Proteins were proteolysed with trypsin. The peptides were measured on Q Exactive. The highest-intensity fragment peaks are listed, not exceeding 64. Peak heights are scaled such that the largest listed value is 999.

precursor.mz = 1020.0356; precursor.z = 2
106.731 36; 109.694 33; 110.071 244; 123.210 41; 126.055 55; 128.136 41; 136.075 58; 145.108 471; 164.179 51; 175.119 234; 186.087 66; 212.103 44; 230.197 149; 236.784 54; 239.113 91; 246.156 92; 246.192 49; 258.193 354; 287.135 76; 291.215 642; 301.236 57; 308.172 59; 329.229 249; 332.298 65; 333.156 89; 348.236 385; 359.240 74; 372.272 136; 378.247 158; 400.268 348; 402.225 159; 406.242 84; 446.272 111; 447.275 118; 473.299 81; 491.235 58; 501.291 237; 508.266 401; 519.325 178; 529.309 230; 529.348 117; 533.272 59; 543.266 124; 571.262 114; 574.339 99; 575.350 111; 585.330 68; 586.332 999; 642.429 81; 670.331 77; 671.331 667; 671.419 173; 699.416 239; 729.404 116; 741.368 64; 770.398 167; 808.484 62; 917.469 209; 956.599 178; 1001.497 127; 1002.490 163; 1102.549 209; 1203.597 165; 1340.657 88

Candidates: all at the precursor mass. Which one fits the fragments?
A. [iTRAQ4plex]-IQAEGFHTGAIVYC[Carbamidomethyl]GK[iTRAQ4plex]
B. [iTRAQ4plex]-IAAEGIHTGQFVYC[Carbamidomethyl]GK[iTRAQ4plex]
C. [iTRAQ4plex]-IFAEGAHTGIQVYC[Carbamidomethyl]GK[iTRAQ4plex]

B
For the b and y ions, the match counts are 7 for A, 15 for B and 6 for C.

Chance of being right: 99%
Annotated peaks: 586.332 (b5); 671.331 (y4); 291.215 (y1); 145.108 (cleaved tag); 508.266 (y3); 348.236 (y2); 258.193 (b1); 400.268 (b3); 329.229 (b2); 110.071 (imm(H)); 699.416 (b6); 529.309 (b4); 917.469 (y6); 1102.549 (y8); 671.419 (a6); 770.398 (y5); 1203.597 (y9); 230.197 (a1); 372.272 (a3); 543.266 (y8-NH3^2); 239.113 (int HT); 333.156 (int GQF); 1340.657 (y10); 287.135 (int TGQ); 186.087 (int GQ); 308.172 (int GIH); 136.075 (imm(Y)); 301.236 (a2)